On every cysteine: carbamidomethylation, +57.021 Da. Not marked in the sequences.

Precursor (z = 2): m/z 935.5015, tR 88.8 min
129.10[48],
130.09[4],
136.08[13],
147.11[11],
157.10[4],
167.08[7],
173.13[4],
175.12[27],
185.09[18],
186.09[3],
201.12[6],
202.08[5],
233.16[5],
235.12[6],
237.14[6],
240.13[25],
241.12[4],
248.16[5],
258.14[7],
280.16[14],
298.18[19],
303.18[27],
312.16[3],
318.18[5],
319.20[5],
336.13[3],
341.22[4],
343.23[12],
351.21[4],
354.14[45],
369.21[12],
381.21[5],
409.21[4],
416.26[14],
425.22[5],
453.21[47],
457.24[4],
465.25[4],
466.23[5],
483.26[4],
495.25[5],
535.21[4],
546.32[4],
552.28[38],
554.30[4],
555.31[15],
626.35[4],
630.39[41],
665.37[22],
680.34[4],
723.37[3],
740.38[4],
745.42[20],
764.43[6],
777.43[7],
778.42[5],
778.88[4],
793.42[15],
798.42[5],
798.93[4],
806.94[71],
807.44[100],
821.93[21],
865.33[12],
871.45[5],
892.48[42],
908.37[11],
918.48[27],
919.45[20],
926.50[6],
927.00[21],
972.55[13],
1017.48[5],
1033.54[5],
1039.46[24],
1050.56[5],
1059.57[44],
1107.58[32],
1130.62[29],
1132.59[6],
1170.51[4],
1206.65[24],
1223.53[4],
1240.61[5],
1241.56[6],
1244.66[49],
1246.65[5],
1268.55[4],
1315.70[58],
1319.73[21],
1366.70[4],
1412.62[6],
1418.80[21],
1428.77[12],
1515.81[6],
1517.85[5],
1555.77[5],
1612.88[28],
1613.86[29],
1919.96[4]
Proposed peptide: KEPSIANASNIDTLLGAR
Assignment confidence: very strong, 99%
Next best: none
Formula: C79H136N24O28; Precursor error: -3.8 ppm; Share of listed intensity explained: 54%; Cleavages seen: 14 of 17; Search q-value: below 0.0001; Source protein: CCR4-NOT transcription complex subunit 1 (NEMVEDRAFT_v1g90783, A7RRG5); Residues: 1048-1065; Organism: Nematostella vectensis
Assigned peaks:
ion	m/z
y16++ iso1	807.44
y16++	806.94
y13	1315.70
y12	1244.66
y10	1059.57
y6	630.39
b11-H2O	1107.58
y11	1130.62
y16	1612.88
y1	175.12
y3	303.18
b2-H2O	240.13
parent-NH3++	927.00
y7	745.42
int(PSI)	298.18
int(PS)	185.09
b5	555.31
b8-H2O	793.42
int(PSI-H2O)	280.16
y4	416.26
y9	972.55
int(PSIA)	369.21
y14	1428.77
b2	258.14
int(PS-H2O)	167.08
y15	1515.81
parent-H2O++	926.50
int(SI)	201.12
y17++	871.45
b12	1240.61
int(SN)	202.08
y16-NH3++	798.42
b7	740.38
b11-H2O++	554.30
b6	626.35
int(SI-CO)	173.13
int(PSIAN)	483.26
int(PS-CO)	157.10
b2-NH3	241.12
b7-NH3	723.37
int(AN)	186.09

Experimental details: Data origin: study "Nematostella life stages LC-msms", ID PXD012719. Sampled organism(s): Nematostella vectensis. Protease for the digest: trypsin. Note that the data were acquired on Q Exactive with HCD fragmentation.